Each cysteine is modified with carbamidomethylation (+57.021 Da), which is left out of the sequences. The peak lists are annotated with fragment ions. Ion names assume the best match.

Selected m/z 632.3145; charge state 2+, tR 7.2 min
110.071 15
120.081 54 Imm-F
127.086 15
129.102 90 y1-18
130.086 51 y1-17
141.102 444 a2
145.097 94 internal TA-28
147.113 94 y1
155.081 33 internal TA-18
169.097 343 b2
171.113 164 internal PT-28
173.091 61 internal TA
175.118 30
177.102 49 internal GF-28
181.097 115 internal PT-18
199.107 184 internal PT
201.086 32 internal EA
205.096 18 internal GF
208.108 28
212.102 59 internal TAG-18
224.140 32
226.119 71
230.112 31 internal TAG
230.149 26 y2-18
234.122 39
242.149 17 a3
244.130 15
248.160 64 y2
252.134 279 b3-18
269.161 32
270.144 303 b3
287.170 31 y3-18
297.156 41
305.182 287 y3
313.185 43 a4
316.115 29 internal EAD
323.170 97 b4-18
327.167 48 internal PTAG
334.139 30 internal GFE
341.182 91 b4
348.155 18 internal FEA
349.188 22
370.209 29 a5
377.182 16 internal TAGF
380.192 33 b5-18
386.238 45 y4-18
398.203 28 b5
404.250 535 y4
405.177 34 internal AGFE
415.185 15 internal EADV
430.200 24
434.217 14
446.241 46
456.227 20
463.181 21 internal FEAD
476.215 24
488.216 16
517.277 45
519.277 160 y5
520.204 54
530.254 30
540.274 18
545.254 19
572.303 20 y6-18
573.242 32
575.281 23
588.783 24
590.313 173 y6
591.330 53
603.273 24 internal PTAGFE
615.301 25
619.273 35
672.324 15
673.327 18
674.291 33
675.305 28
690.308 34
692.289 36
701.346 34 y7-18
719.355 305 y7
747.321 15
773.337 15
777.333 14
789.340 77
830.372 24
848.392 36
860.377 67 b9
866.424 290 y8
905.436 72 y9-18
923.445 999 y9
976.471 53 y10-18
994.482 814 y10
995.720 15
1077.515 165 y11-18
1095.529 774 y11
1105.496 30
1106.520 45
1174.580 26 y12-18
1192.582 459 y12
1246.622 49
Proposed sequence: APTAGFEADVGTK
Confidence: 99%
Formula: C55H86N14O20; Theoretical neutral mass: 1262.6143 Da; Explained intensity: 86%; Cleavages seen: 12 of 12; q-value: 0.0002; Precursor neutral mass: 1262.614 Da

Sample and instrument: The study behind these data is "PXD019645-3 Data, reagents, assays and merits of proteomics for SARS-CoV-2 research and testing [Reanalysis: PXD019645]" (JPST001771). Experimental condition: material: cells. Cleaved with trypsin. Note that the instrument was Orbitrap Fusion Lumos.